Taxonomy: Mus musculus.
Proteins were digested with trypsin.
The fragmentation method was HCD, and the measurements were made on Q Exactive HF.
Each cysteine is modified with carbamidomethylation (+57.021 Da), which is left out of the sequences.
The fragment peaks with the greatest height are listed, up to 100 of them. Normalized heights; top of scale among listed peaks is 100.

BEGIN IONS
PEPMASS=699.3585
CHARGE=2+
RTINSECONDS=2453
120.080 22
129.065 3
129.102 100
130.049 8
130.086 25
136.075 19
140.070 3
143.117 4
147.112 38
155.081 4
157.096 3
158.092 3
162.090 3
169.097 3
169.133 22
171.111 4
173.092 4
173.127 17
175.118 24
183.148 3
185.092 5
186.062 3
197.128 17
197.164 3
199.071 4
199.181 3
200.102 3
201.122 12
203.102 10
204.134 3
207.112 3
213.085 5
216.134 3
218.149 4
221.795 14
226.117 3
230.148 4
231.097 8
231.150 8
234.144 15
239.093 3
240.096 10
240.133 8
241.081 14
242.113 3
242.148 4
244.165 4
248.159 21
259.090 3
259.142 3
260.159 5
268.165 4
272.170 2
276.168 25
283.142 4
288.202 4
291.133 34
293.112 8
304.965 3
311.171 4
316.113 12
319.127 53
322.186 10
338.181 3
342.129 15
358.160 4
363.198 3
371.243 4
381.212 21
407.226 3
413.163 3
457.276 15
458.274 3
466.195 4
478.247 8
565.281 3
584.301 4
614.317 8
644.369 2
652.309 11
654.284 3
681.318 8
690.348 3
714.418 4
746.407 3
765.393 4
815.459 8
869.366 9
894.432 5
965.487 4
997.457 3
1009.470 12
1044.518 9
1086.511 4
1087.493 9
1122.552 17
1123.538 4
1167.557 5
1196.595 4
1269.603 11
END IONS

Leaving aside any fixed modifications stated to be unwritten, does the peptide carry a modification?
Modifications to report: none.

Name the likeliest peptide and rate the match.
KFLDEISSTETK
Posterior probability: 0.99

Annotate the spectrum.
y1 147.112, y2 248.159, y4 478.247, y5 565.281, y6 652.309, y7 765.393, y8 894.432, y9 1009.470, y10 1122.552, y11 1269.603, b2 276.168, b6 746.407, y1-H2O 129.102, y1-NH3 130.086, y2-H2O 230.148, b2-NH3 259.142, b3-H2O 371.243, prec-H2O++ 690.348, int(LDE) 358.160, imm F 120.080

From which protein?
Ras GTPase-activating protein 2 (Rasa2, P58069), residues 583 to 594.